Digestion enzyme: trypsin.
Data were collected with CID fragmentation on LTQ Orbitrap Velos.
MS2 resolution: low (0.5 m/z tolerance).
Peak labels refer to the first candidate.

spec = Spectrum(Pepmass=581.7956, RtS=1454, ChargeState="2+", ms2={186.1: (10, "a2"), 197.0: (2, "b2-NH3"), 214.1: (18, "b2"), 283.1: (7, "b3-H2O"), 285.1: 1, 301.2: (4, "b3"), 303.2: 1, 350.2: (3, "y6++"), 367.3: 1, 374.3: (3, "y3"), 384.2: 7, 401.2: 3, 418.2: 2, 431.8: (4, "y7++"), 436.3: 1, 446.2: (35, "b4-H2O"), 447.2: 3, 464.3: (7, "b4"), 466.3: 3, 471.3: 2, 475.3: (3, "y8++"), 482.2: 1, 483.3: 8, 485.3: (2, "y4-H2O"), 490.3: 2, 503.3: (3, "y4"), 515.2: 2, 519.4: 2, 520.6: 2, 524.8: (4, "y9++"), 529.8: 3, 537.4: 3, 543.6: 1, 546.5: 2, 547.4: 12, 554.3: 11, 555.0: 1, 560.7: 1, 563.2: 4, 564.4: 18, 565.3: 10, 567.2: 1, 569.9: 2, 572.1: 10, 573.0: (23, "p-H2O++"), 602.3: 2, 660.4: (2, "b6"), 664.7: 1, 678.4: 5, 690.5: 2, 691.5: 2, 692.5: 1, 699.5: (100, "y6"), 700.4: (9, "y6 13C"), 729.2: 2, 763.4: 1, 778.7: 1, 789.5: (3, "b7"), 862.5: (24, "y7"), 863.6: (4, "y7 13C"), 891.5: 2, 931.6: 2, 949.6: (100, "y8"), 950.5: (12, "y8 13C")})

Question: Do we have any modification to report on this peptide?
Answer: No, there is none to report.

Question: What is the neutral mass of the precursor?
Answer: In daltons, 1161.577, from (m/z − 1.00728) × 2.

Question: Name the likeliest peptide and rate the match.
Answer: NVSYPVEAQR
How sure: confident, 99%
Not ruled out: n/a

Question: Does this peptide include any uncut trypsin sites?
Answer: None present.

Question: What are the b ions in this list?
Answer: b2, b3, b4, b6 and b7.

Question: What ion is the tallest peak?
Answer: Peak m/z 949.6 -> y8: the last 8 residues (SYPVEAQR), charge 1+.

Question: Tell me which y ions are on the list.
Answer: y3, y4, y6, y7, y8 and y9.